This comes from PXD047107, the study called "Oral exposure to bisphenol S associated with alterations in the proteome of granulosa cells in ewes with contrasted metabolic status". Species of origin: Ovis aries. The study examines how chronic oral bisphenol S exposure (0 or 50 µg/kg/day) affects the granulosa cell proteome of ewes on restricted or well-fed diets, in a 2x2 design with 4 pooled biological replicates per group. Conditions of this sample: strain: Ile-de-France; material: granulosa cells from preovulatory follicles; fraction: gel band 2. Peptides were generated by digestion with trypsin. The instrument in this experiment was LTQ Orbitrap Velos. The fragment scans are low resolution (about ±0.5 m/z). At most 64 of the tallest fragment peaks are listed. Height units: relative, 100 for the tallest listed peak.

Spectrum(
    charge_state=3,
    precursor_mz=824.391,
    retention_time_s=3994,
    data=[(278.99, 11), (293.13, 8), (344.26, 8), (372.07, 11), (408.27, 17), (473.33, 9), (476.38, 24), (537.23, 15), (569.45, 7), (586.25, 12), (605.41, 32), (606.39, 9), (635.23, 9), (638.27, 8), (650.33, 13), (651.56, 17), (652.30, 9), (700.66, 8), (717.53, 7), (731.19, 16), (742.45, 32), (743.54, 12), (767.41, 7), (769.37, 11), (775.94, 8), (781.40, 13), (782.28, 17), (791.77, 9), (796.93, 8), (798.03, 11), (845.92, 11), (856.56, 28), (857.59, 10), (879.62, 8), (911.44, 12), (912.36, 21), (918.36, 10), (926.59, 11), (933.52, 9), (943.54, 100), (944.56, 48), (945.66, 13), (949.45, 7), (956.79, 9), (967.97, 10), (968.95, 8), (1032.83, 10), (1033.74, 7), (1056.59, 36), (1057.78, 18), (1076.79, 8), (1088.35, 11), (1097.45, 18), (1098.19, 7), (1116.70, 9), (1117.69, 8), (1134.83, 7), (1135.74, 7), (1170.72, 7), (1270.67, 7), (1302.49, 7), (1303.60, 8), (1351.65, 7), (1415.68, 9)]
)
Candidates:
  MM(ox)EEIMKYETLISNHESTIR (prob. 0.60)
  M(ox)MEEIMKYETLISNHESTIR (prob. 0.35)
Measured neutral mass: 2470.151 Da
Interpreted peaks (best match): y(4) = 476.38; y(5) = 605.41; y(6) = 742.45; y(7) = 856.56; y(8) = 943.54; y(9) = 1056.59; y(11) = 1270.67; y(12)++ = 700.66; y(13)++ = 782.28; y(14)++ = 845.92; y(15)++ = 911.44; y(16)++ = 967.97; y(17)++ = 1032.83; y(18)++ = 1097.45; y(19)++ = 1170.72; b(3) = 408.27; b(4) = 537.23; b(5) = 650.33; b(6) = 781.40; b(10) = 1302.49; b(11) = 1415.68; y(8)-NH3 = 926.59; y(18)-H2O++ = 1088.35; y(5) 13C = 606.39; y(6) 13C = 743.54; y(7) 13C = 857.59; y(8) 13C = 944.56; y(9) 13C = 1057.78